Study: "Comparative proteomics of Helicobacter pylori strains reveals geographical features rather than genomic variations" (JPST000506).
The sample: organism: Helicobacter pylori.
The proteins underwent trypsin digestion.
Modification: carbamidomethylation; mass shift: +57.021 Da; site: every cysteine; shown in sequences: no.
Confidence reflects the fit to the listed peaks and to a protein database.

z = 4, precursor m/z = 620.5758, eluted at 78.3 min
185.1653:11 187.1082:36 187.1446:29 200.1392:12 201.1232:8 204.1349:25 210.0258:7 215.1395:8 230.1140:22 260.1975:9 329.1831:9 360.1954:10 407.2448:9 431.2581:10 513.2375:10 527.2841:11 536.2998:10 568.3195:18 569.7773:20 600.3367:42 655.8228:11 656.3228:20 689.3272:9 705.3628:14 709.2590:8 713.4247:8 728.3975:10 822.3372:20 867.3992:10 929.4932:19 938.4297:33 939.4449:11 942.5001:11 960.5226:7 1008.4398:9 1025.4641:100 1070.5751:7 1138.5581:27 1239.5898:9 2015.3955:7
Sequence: KVGGKEEITQVATISAN[-17.0265]SDHNIGK, 0.35
Precursor neutral mass: 2478.274 Da
Assignments:
1025.4641  y10
187.1082  y2-NH3
938.4297  y9
187.1446  IT-CO internal
1138.5581  y11
204.1349  y2
230.1140  TQ internal
569.7773  y11++
568.3195  y5
705.3628  y14++
655.8228  y13++
527.2841  b10-NH3++
513.2375  y10++
431.2581  y4
867.3992  y8
728.3975  b7
329.1831  TQV internal
1008.4398  y10-NH3
1239.5898  y12
201.1232  IS internal
215.1395  IT internal
1070.5751  b10